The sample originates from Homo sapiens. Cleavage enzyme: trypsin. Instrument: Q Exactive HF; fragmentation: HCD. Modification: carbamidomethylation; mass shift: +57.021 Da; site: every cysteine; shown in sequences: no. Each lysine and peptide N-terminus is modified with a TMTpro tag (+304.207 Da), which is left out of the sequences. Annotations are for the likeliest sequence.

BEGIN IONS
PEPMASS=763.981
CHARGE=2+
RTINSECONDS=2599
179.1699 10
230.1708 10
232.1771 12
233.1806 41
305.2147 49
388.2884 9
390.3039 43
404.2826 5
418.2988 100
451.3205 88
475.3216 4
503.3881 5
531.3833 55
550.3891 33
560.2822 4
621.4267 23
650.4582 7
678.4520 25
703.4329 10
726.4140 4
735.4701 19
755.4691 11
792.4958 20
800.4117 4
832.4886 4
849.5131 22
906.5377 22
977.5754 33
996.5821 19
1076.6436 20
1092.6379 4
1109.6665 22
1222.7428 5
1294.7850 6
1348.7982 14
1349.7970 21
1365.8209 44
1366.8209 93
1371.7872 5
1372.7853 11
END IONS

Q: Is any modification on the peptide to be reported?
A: No modification to report.

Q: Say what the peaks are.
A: y1 at 451.3205, y2 at 550.3891, y3 at 621.4267, y4 at 735.4701, y5 at 849.5131, y6 at 996.5821, y7 at 1109.6665, b1 at 418.2988, b2 at 531.3833, b3 at 678.4520, b4 at 792.4958, b5 at 906.5377, b6 at 977.5754, b7 at 1076.6436, y5-NH3 at 832.4886, y7-NH3 at 1092.6379, a1 at 390.3039, a2 at 503.3881, a3 at 650.4582, precursor-NH3++ at 755.4691, tag ion at 305.2147

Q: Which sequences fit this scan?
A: ILFNNAVK
Reliability: 99%